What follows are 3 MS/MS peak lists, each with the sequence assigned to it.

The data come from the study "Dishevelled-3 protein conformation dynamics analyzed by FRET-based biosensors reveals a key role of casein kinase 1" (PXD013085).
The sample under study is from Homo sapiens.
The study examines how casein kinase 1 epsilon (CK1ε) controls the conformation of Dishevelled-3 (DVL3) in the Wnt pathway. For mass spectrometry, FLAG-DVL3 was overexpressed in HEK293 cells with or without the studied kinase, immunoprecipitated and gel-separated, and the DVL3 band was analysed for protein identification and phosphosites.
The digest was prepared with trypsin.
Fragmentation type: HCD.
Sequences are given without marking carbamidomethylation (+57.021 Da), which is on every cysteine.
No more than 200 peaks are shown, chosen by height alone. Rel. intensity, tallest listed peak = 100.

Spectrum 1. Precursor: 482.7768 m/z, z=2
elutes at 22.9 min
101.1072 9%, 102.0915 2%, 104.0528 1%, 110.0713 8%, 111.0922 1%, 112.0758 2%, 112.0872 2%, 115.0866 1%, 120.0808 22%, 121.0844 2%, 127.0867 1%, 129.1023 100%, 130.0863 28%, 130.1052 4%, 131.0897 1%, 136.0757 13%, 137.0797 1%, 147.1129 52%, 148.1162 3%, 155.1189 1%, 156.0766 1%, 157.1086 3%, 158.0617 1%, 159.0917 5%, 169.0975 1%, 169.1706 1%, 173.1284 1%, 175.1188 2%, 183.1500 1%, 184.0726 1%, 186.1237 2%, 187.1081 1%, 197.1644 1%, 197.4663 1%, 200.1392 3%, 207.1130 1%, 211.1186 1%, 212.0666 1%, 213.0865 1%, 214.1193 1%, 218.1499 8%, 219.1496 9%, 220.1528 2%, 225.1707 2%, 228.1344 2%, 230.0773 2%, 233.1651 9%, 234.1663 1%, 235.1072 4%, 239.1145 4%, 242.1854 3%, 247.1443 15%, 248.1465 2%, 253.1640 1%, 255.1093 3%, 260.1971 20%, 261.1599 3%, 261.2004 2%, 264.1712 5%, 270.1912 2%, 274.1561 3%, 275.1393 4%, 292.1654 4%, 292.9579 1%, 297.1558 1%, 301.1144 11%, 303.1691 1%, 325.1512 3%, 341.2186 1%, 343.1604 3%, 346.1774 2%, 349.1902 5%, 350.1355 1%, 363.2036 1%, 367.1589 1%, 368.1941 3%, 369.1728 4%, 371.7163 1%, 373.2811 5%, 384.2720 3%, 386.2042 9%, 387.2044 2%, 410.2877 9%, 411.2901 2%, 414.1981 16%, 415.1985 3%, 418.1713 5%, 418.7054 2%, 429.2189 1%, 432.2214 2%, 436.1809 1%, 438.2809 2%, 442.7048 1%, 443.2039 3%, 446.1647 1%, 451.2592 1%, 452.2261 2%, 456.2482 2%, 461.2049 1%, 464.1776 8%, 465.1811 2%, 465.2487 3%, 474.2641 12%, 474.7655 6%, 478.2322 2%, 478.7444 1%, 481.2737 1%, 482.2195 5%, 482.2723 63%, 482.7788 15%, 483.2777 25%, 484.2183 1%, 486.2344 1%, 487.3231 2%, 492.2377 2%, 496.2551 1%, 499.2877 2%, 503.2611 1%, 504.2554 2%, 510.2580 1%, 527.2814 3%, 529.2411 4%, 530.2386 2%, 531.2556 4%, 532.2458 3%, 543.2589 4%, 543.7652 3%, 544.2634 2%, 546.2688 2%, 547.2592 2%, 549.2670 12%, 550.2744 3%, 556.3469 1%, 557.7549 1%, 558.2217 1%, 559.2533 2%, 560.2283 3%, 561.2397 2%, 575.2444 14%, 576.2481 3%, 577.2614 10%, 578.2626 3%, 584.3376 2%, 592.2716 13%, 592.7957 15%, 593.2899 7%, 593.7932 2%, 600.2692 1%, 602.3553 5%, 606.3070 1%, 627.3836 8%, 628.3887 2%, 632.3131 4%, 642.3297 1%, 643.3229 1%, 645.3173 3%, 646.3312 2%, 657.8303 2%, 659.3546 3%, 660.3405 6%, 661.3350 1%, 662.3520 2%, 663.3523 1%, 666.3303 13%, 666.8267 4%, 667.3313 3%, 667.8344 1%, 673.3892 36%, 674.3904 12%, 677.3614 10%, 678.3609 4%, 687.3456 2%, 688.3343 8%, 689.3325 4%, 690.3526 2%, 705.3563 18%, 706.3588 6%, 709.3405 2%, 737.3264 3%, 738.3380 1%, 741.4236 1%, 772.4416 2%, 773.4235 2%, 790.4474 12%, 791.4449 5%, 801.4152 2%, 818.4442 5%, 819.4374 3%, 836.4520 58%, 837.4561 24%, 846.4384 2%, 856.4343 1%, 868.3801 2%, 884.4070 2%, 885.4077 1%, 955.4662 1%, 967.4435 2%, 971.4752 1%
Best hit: KYADNILK
Confidence: 0.99
Theoretical neutral mass: 963.5389 Da | Matched intensity: 55% | Bond coverage: 7 of 7 | Neutral mass: 963.539 Da | Residues the ladder does not order: none
Ions assigned: 101.1072 (a1) | 129.1023 (y1-H2O) | 130.0863 (y1-NH3) | 130.1052 (y1-H2O 13C) | 131.0897 (y1-NH3 13C) | 136.0757 (imm(Y)) | 137.0797 (imm(Y) 13C) | 147.1129 (y1) | 148.1162 (y1 13C) | 200.1392 (NI-CO internal) | 207.1130 (YA-CO internal) | 228.1344 (NI internal) | 230.0773 (DN internal) | 235.1072 (YA internal) | 242.1854 (y2-H2O) | 260.1971 (y2) | 261.2004 (y2 13C) | 264.1712 (a2) | 274.1561 (b2-H2O) | 275.1393 (b2-NH3) | 292.1654 (b2) | 301.1144 (ADN internal) | 341.2186 (NIL internal) | 343.1604 (DNI internal) | 346.1774 (b3-NH3) | 350.1355 (YAD internal) | 363.2036 (b3) | 373.2811 (y3) | 414.1981 (ADNI internal) | 415.1985 (ADNI internal 13C) | 456.2482 (DNIL internal) | 461.2049 (b4-NH3) | 464.1776 (YADN internal) | 465.1811 (YADN internal 13C) | 474.2641 (parent-NH3^2) | 474.7655 (parent-NH3^2 13C) | 478.2322 (b4) | 482.7788 (parent^2) | 487.3231 (y4) | 575.2444 (b5-NH3) | 576.2481 (b5-NH3 13C) | 584.3376 (y5-H2O) | 592.2716 (b5) | 602.3553 (y5) | 673.3892 (y6) | 674.3904 (y6 13C) | 677.3614 (a6) | 678.3609 (a6 13C) | 687.3456 (b6-H2O) | 688.3343 (b6-NH3) | 689.3325 (b6-NH3 13C) | 705.3563 (b6) | 706.3588 (b6 13C) | 790.4474 (a7) | 791.4449 (a7 13C) | 801.4152 (b7-NH3) | 818.4442 (b7) | 836.4520 (y7) | 837.4561 (y7 13C)

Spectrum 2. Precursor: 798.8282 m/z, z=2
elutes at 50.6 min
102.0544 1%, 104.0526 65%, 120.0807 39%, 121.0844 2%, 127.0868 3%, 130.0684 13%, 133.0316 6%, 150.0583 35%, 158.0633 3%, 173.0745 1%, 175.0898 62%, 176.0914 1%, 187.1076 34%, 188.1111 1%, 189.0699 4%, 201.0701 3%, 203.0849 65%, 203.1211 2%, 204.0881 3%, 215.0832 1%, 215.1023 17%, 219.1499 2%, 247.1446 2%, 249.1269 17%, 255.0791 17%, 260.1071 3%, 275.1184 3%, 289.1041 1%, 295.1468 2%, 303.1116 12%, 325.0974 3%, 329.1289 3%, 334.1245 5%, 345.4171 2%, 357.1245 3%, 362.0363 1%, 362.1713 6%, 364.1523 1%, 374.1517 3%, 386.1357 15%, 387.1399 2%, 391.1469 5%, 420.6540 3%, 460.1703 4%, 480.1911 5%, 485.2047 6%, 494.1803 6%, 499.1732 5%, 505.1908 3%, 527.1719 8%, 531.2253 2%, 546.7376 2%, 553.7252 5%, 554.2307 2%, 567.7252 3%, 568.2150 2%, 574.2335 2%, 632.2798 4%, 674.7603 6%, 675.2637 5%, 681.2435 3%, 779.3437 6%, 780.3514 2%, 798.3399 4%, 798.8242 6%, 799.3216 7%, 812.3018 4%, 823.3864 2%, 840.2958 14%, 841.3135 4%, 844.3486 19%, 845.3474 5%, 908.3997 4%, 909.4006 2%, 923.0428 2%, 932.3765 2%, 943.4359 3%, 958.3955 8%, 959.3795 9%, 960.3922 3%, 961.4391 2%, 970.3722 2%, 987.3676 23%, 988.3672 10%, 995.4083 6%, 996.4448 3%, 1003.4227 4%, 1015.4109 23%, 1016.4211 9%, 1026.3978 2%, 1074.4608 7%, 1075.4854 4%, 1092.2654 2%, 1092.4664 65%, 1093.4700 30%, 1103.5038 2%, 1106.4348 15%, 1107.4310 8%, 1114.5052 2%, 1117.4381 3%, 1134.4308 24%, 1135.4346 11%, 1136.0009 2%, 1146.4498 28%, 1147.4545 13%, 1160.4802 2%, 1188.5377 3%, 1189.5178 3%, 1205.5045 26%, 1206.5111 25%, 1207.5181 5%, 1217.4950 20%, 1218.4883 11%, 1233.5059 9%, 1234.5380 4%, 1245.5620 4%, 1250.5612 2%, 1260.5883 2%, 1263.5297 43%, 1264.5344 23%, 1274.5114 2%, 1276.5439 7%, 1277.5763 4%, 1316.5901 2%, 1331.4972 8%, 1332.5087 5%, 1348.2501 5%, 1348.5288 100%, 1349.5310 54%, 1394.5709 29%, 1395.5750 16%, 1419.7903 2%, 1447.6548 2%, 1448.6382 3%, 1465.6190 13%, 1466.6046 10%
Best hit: MAMGNPSEFFVDVM with a sodium ion in place of a proton (+21.982 Da) (unlocalised)
Confidence: 0.90
Neutral mass: 1595.642 Da
Ions assigned: 104.0526 (imm(M)) | 120.0807 (imm(F)) | 121.0844 (imm(F) 13C) | 150.0583 (y1) | 175.0898 (a2) | 176.0914 (a2 13C) | 187.1076 (VD-CO internal) | 188.1111 (VD-CO internal 13C) | 189.0699 (MG internal) | 203.0849 (b2) | 204.0881 (b2 13C) | 215.1023 (VD internal) | 219.1499 (FV-CO internal) | 247.1446 (FV internal) | 249.1269 (y2) | 260.1071 (AMG internal) | 303.1116 (MGN internal) | 334.1245 (b3) | 362.1713 (FVD internal) | 364.1523 (y3) | 374.1517 (AMGN internal) | 391.1469 (b4) | 505.1908 (b5) | 798.8242 (parent^2) | 799.3216 (parent^2 13C) | 812.3018 (a8) | 840.2958 (b8) | 987.3676 (b9) | 988.3672 (b9 13C) | 995.4083 (y8) | 1074.4608 (y9-H2O) | 1092.4664 (y9) | 1093.4700 (y9 13C) | 1106.4348 (a10) | 1107.4310 (a10 13C) | 1134.4308 (b10) | 1135.4346 (b10 13C) | 1205.5045 (a11) | 1206.5111 (a11 13C) | 1207.5181 (a11 13C2) | 1233.5059 (b11) | 1263.5297 (y11) | 1264.5344 (y11 13C) | 1331.4972 (b12-NH3) | 1332.5087 (b12-NH3 13C) | 1348.5288 (b12) | 1349.5310 (b12 13C) | 1394.5709 (y12) | 1395.5750 (y12 13C) | 1465.6190 (y13)

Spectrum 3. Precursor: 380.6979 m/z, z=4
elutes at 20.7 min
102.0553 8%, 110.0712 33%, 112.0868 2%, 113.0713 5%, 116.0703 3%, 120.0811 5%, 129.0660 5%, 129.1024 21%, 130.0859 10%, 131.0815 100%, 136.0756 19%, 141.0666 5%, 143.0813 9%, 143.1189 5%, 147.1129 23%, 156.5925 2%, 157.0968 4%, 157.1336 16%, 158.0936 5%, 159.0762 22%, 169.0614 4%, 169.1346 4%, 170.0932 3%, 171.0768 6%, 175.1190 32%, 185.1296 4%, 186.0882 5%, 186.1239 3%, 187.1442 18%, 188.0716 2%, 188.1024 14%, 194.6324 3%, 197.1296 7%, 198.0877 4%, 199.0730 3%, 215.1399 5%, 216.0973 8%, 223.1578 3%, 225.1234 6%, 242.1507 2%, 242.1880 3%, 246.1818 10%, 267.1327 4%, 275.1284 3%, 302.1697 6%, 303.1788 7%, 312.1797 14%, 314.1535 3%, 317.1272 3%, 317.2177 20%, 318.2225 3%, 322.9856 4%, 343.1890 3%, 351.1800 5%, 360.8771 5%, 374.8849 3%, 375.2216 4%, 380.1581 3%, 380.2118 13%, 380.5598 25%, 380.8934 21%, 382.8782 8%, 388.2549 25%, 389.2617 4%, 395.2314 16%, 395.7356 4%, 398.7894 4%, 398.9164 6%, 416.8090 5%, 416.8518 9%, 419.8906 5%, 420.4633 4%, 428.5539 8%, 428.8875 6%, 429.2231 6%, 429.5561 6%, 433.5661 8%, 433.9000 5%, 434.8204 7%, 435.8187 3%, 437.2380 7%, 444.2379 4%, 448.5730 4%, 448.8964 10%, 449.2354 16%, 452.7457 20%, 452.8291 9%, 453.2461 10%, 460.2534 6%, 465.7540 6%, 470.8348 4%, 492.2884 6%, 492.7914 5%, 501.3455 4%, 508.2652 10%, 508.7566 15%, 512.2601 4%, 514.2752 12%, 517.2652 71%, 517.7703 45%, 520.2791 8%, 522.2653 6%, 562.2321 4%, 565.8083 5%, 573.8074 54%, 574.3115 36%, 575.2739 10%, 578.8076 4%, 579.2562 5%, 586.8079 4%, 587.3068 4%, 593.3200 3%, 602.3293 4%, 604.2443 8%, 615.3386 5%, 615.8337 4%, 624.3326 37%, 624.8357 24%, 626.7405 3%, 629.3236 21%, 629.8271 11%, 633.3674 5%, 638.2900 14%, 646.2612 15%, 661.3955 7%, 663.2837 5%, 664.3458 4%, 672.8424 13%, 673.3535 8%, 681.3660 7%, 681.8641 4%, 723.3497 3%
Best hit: SANTLEDRLAHHR
Confidence: 0.99
Theoretical neutral mass: 1518.7651 Da | Matched intensity: 54% | Bond coverage: 11 of 12 | Neutral mass: 1518.762 Da | Residues the ladder does not order: S1-A2
Ions assigned: 102.0553 (imm(E)) | 110.0712 (imm(H)) | 112.0868 (imm(R-NH3)) | 131.0815 (a2) | 141.0666 (b2-H2O) | 156.5925 (y2^2) | 157.1336 (LA-CO internal) | 158.0936 (y1-NH3) | 159.0762 (b2) | 175.1190 (y1) | 185.1296 (LA internal) | 186.0882 (AN internal) | 187.1442 (TL-CO internal) | 188.1024 (NT-CO internal) | 197.1296 (TL-H2O internal) | 198.0877 (NT-H2O internal) | 215.1399 (TL internal) | 216.0973 (NT internal) | 225.1234 (y3^2) | 302.1697 (y7^3) | 312.1797 (y2) | 382.8782 (y9^3) | 395.2314 (y6^2) | 395.7356 (y6^2 13C) | 444.2379 (y7-NH3^2) | 449.2354 (y3) | 452.7457 (y7^2) | 453.2461 (y7^2 13C) | 508.2652 (y8-H2O^2) | 508.7566 (y8-NH3^2) | 517.2652 (y8^2) | 517.7703 (y8^2 13C) | 520.2791 (y4) | 573.8074 (y9^2) | 574.3115 (y9^2 13C) | 615.3386 (y10-H2O^2) | 624.3326 (y10^2) | 624.8357 (y10^2 13C) | 633.3674 (y5) | 672.8424 (y11-NH3^2) | 681.3660 (y11^2) | 681.8641 (y11^2 13C)